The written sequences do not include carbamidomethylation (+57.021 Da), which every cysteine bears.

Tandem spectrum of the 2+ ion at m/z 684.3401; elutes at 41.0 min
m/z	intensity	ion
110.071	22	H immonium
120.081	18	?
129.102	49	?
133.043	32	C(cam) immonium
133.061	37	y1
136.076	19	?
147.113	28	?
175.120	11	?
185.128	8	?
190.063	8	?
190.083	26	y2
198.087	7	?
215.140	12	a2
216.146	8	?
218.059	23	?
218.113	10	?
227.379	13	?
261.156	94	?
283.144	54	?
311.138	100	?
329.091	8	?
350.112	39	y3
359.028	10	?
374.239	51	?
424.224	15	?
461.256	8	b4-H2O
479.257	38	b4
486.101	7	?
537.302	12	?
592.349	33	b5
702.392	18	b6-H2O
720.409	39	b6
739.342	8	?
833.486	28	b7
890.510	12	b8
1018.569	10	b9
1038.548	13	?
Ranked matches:
1. EIVHIQIGQCGN	0.99
Error: -0.5 ppm
Matched intensity: 38%
From protein: Tubulin beta-1 chain (TUBB1, Q9H4B7)
Neutral mass: 1366.666 Da

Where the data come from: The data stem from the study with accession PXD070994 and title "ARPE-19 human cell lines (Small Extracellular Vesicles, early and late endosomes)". The specimen is from Homo sapiens. Fractions in SDS/DTT were cleaned with 8 M urea on filter columns, reduced and alkylated, then trypsin-digested overnight. Nano-LC on in-house C18 columns with a 113 min gradient, positive-mode top-15 DDA HCD on an Orbitrap; label-free. Recorded for this sample: strain: ARPE-19; material: small extracellular vesicles. The enzyme used for digestion was trypsin. The instrument in this experiment was Q Exactive HF.